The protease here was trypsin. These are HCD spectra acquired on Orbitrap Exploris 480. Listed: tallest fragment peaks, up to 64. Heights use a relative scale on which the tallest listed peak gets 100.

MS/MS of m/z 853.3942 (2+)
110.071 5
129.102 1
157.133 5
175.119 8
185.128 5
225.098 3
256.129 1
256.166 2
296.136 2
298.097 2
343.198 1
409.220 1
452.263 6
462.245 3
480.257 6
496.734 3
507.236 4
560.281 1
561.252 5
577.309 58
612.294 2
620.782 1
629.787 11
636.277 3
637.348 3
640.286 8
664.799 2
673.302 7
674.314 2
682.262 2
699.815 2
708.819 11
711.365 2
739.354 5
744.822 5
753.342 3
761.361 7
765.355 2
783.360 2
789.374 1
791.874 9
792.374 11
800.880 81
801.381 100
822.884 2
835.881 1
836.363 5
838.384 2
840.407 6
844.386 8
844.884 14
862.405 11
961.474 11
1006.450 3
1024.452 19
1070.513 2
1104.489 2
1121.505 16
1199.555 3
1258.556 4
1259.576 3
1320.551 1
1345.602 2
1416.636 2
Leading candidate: LSPASEERAEEMSNR
Match probability: 99%
Alternatives: none found
Precursor mass error: +0.1 ppm; Backbone bonds with an ion: 7 of 14; Protein: Penicillin-binding protein 2 (mrdA, A0A4Q5HDW5); Location: 598-612; Taxon: Bacteroides intestinalis; Precursor neutral mass: 1704.774 Da; Order not shown by the fragments: L1-S2, P3-E6, A9-E10, M12-N14
Peak annotations:
* 175.12 = y1
* 496.73 = y8²⁺
* 507.24 = y4
* 561.25 = y9²⁺
* 636.28 = y5
* 744.82 = y13-NH3²⁺
* 753.34 = y13²⁺
* 836.36 = y7
* 844.39 = parent-H2O²⁺
* 844.88 = parent-NH3²⁺
* 1070.51 = b10
* 1121.51 = y9
* 1199.56 = b11
* 1320.55 = y11-NH3